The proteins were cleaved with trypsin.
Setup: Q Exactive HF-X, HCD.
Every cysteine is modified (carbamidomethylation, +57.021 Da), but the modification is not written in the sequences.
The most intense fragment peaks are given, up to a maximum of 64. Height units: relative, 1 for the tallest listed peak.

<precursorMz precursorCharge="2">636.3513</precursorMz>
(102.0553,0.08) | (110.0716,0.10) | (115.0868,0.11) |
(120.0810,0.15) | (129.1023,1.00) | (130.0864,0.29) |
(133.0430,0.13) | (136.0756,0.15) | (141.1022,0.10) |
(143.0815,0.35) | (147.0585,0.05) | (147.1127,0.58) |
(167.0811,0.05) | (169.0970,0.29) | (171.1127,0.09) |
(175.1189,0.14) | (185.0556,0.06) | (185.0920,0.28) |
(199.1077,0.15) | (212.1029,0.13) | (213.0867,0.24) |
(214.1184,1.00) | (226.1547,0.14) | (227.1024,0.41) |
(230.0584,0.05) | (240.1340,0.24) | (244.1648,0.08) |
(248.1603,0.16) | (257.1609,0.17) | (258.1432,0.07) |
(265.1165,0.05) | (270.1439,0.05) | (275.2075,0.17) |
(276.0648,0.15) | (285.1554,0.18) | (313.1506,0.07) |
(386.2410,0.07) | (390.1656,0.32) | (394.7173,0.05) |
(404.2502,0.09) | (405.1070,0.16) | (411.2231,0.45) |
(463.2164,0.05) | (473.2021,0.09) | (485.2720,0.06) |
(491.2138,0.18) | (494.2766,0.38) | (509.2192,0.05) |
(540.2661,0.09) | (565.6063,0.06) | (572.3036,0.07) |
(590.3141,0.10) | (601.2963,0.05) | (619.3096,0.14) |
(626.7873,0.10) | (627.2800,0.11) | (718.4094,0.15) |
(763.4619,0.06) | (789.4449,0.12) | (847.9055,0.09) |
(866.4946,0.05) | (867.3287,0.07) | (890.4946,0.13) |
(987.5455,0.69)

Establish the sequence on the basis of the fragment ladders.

The precursor ion (m/z 636.3513, charge 2+) has a neutral mass of 1270.688 Da.

y series read C-terminus first; origin at water plus a proton (19.018):
y1 175.1189: +156.1011 = R
y(n) 718.4094: +543.2905 = residues left unassigned
y(n) 789.4449: +71.0355 = A
y(n) 890.4946: +101.0497 = T
y(n) 987.5455: +97.0509 = P
Last y ion to MH+: 284.15 = a gap that fits Q + R (order open)

b-ion series, N-terminus onward, starting at 1.007 (a proton):
b2 143.0815: +142.0742 = a mass that would fit A + A
b3 214.1184: +71.0369 = A
b4 285.1554: +71.0370 = A

Combined: {142.0742}AAPTA{543.2905}R. These steps give only the mass of each gap.

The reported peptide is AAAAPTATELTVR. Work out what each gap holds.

- AA: calculated 142.074, observed 142.0742
- TELTV: calculated 543.290, observed 543.2905
Whole peptide: calculated 1270.688 Da, measured 1270.688.

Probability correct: 99%
Ion assignments: 102.0553 (Imm-E), 115.0868 (a2), 143.0815 (b2), 175.1189 (y1), 214.1184 (b3), 240.1340 (int AAP), 257.1609 (y2-17), 270.1439 (int APT), 285.1554 (b4), 485.2720 (y9-18(2+)), 494.2766 (y9(2+)), 718.4094 (y6), 789.4449 (y7), 890.4946 (y8), 987.5455 (y9)